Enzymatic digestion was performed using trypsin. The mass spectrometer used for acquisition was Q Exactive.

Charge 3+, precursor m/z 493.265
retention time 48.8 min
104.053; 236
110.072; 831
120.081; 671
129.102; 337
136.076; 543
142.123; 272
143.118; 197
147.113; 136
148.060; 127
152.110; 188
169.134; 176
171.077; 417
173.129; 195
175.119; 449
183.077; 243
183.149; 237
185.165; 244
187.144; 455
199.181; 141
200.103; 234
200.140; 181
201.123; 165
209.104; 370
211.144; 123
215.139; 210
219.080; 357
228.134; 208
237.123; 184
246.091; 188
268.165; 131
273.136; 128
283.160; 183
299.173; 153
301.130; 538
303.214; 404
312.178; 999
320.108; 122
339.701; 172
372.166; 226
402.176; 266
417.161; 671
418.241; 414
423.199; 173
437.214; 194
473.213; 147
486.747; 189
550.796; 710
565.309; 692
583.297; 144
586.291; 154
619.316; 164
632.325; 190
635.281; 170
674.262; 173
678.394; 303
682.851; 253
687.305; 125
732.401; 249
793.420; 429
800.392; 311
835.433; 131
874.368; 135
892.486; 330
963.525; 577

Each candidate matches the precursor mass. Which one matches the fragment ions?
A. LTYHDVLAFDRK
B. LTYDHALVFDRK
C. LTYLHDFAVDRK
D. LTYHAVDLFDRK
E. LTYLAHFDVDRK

The answer is D, LTYHAVDLFDRK. Match counts for b and y ions: 11 for A, 10 for B, 8 for C, 16 for D and 8 for E.

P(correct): 99%
Marked peaks:
- 147.113: y1
- 303.214: y2
- 152.110: y2^2
- 418.241: y3
- 565.309: y4
- 283.160: y4^2
- 678.394: y5
- 339.701: y5^2
- 793.420: y6
- 892.486: y7
- 963.525: y8
- 550.796: y9^2
- 632.325: y10^2
- 682.851: y11^2
- 215.139: b2
- 800.392: b7
- 129.102: y1-H2O
- 187.144: a2
- 209.104: internal HA
- 273.136: internal YH-CO
- 301.130: internal YH
- 372.166: internal YHA
- 402.176: internal TYH
- 423.199: internal HAVD
- 473.213: internal TYHA
- 110.072: immonium H
- 120.081: immonium F
- 136.076: immonium Y